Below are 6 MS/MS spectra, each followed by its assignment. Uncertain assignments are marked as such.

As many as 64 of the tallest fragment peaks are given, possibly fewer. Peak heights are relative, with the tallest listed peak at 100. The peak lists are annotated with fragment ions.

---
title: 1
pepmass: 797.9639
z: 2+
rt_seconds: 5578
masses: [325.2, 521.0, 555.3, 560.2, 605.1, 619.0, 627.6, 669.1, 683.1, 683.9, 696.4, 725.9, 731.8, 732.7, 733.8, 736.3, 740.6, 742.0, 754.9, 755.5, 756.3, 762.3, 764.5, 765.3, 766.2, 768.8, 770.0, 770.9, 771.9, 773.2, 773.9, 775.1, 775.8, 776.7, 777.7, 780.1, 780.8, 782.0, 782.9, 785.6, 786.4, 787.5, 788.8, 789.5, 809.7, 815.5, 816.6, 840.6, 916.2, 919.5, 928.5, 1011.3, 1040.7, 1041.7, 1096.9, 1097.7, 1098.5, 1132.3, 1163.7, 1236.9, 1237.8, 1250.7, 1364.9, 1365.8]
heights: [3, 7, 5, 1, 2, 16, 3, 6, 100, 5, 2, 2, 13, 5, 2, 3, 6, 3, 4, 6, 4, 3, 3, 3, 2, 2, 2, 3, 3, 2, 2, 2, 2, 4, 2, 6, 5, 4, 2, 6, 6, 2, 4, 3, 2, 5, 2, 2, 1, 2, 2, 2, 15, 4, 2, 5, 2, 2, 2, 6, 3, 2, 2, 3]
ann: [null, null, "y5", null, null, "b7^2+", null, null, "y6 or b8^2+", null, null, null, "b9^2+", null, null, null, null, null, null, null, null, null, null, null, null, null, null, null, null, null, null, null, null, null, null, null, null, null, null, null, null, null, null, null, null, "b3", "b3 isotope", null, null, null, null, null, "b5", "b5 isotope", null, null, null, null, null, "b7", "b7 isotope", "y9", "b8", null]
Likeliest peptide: [TMT6plex]-DK[TMT6plex]LPQPVQPD (prob. 0.99)
Modified residues: a TMT 6/10/11-plex tag on the N-terminus and a TMT 6/10/11-plex tag on K2; Molecular formula: C66[13C]8H121N15[15N]2O21; Calculated mass: 1593.9132 Da; Backbone bonds with an ion: 6 of 9; Species: Homo sapiens; Observed mass: 1593.913 Da; Cleavage: one end was not made by the enzyme

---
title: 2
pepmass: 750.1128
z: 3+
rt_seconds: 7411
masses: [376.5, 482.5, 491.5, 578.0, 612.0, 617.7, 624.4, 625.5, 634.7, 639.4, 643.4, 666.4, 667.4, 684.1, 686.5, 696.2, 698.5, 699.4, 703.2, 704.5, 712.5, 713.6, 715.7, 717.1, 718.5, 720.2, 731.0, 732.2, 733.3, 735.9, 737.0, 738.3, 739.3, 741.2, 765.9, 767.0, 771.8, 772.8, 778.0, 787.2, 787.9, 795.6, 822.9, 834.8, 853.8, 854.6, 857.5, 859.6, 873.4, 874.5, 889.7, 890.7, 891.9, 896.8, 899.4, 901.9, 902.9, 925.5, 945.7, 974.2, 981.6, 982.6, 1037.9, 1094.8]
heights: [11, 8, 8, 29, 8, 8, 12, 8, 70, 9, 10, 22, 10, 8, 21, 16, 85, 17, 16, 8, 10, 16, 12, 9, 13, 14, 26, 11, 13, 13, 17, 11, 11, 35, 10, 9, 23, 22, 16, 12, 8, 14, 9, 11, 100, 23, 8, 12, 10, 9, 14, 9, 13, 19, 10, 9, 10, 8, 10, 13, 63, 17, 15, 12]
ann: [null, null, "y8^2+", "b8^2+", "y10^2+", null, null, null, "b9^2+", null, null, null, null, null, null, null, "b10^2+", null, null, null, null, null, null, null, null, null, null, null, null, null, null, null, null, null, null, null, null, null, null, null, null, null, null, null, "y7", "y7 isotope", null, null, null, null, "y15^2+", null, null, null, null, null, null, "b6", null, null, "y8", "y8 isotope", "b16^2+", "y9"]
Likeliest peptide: LK[TMT6plex]PEDITQIQPQQLVLR (prob. 0.99)
Modified residues: a TMT 6/10/11-plex tag on K2; Molecular formula: C98[13C]4H175N26[15N]O29; Calculated mass: 2247.3154 Da; Backbone bonds with an ion: 7 of 16; Species: Homo sapiens; Observed mass: 2247.317 Da

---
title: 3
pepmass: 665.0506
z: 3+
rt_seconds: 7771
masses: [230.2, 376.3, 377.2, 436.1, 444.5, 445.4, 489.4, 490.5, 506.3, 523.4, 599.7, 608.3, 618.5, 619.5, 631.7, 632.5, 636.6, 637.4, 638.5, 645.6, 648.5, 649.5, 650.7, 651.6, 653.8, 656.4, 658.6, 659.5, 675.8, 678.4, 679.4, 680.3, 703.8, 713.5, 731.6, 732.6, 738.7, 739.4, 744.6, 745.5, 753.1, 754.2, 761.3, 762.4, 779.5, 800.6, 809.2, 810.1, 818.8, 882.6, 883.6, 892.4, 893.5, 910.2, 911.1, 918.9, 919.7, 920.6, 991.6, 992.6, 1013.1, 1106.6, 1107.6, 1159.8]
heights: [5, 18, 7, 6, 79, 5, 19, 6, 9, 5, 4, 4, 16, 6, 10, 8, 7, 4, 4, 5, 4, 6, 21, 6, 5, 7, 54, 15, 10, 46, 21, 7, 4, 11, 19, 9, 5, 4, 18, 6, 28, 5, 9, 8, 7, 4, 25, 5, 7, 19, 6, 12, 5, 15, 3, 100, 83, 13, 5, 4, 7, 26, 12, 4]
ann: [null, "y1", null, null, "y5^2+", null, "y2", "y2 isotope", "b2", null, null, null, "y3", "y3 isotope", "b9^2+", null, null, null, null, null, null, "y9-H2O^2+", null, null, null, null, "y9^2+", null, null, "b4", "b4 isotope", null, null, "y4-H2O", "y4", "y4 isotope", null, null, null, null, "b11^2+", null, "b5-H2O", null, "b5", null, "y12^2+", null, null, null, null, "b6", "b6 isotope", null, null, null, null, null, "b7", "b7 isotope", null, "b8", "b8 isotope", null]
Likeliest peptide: [TMT6plex]-FEGDTLVN[Deamidated]RIELK[TMT6plex] (prob. 0.98)
Modified residues: a TMT 6/10/11-plex tag on the N-terminus, deamidation on N8 and a TMT 6/10/11-plex tag on K13; Molecular formula: C84[13C]8H151N19[15N]2O27; Calculated mass: 1992.1297 Da; Backbone bonds with an ion: 11 of 12; Species: Aequorea victoria; Observed mass: 1992.130 Da

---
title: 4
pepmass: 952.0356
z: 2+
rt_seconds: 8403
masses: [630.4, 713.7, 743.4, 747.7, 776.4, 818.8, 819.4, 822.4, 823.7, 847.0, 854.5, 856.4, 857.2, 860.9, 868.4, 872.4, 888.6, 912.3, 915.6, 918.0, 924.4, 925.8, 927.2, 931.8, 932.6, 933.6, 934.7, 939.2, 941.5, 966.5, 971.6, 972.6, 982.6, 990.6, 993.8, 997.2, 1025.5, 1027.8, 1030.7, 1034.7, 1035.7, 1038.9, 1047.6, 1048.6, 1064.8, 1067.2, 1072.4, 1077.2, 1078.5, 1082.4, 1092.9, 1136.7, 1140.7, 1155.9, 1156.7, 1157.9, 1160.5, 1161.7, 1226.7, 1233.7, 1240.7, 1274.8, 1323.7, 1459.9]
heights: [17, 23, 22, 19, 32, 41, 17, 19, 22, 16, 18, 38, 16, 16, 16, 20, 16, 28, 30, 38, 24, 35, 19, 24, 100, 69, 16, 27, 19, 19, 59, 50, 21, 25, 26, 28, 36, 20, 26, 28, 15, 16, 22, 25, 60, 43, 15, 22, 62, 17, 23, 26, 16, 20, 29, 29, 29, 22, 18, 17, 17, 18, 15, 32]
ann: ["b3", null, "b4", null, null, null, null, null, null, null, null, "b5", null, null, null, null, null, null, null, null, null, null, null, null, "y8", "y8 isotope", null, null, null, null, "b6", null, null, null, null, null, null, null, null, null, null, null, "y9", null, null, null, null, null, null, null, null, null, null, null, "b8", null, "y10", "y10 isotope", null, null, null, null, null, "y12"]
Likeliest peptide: [TMT6plex]-ITWLLN[Deamidated]GQPIQYAR (prob. 0.60); alternatively other (prob. 0.40)
Observed mass: 1902.057 Da

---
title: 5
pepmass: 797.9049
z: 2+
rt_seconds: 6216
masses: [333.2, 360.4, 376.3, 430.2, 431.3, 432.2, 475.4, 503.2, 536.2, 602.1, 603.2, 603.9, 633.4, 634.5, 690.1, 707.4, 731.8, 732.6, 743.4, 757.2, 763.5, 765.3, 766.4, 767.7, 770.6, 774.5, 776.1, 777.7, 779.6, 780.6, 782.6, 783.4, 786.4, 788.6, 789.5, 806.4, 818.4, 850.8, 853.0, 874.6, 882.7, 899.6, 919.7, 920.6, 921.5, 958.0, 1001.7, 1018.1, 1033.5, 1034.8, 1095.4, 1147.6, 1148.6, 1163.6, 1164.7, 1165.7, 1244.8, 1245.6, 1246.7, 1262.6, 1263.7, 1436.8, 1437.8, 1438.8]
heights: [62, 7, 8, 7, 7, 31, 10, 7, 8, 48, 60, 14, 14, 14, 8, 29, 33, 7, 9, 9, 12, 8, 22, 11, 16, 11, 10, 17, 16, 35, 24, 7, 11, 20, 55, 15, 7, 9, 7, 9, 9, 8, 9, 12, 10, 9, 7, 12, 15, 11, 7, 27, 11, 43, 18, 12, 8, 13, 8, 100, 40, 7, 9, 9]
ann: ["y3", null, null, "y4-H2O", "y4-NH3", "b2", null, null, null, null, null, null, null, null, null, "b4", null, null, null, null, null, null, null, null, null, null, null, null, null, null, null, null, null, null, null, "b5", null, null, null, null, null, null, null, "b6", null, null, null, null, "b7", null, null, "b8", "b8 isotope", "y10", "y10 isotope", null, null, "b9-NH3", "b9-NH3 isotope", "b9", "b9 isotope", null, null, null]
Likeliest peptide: [TMT6plex]-SDFQVNLNN[Deamidated]ASR (prob. 0.98)
Modified residues: a TMT 6/10/11-plex tag on the N-terminus and deamidation on N9; Molecular formula: C64[13C]4H108N19[15N]O24; Calculated mass: 1593.7950 Da; Backbone bonds with an ion: 7 of 11; Species: Homo sapiens; Observed mass: 1593.795 Da

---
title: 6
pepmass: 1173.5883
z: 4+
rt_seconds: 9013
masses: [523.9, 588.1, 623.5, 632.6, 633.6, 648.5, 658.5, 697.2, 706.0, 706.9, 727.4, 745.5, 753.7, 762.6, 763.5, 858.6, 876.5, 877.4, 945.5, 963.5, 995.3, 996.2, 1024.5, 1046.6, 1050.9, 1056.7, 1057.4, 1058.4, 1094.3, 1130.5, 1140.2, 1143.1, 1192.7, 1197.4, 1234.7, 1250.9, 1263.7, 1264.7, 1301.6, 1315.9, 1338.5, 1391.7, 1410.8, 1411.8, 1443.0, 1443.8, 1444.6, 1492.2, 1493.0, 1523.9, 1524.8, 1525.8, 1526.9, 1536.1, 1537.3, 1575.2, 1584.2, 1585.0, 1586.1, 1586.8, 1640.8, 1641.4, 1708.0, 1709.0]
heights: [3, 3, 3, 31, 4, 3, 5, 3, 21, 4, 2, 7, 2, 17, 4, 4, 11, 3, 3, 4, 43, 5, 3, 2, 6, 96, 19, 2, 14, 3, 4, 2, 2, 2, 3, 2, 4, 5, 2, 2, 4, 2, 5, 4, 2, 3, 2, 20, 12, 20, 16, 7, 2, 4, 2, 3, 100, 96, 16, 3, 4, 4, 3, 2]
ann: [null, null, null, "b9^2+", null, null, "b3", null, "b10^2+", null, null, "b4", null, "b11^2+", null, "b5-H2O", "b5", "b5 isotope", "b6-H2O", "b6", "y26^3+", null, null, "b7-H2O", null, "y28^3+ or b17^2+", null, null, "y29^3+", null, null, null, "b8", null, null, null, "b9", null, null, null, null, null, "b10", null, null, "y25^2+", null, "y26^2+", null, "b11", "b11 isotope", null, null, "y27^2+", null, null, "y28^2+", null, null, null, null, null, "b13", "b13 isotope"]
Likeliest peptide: [TMT6plex]-LWESMSTQAFLPSPPLPSDMLTYTELVLDDQGQLVHMN[Deamidated]R via the M+1 peak (prob. 0.40); alternatively [TMT6plex]-LWESMSTQAFLPSPPLPSDMLTYTELVLDDQGQLVHMNR via the M+2 peak (prob. 0.30); alternatively [TMT6plex]-LWESMSTQAFLPSPPLPSDMLTYTELVLDDQ[Deamidated]GQLVHMNR via the M+1 peak (prob. 0.10); alternatively [TMT6plex]-LWESMSTQAFLPSPPLPSDMLTYTELVLDDQGQ[Deamidated]LVHMNR via the M+1 peak (prob. 0.05)
Species: Homo sapiens; Observed mass: 4690.324 Da (M+1 peak)

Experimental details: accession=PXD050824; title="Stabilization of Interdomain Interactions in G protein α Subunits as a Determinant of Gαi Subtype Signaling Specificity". Biological source: Homo sapiens. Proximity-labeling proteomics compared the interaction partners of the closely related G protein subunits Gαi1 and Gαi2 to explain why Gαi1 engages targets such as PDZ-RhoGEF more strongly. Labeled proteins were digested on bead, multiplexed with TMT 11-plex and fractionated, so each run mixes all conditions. Proteins were proteolysed with trypsin. For these measurements the instrument was Orbitrap Fusion and fragmentation was done by CID. MS2 resolution: low (0.5 m/z tolerance).